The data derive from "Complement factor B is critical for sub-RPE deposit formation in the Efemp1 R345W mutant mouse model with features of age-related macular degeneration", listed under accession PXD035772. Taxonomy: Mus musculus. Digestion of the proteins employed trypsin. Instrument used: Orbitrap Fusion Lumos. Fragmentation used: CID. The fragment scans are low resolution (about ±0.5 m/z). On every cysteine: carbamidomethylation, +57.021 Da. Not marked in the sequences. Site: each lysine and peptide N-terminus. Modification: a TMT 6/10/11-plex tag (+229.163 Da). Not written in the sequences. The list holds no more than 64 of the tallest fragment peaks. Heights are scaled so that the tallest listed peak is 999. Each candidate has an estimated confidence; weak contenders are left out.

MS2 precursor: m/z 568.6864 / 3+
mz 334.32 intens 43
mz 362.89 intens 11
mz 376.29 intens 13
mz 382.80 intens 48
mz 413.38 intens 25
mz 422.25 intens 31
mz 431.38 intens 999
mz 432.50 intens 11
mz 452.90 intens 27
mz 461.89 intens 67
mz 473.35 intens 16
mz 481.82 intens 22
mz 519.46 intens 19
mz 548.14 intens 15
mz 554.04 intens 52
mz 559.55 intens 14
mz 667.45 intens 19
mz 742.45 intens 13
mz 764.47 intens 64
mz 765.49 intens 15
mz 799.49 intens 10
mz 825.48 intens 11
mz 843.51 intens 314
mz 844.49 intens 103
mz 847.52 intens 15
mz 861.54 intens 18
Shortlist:
* LVGATATPPPPPK, probability 0.99
Calculated mass: 1703.0387 Da
Error: -0.8 ppm
Taxon: Mus musculus
Neutral mass: 1703.037 Da
Order not fixed by the main ion series: L1-A6, P10-K13
Matched peaks:
y4²⁺ 334.32
y5²⁺ 382.80
b7-H2O²⁺ 413.38
y6²⁺ 431.38
b8-H2O²⁺ 461.89
y7²⁺ 481.82
b6 742.45
y5 764.47
y5 M+1 765.49
b7 843.51
b7 M+1 844.49
y6 861.54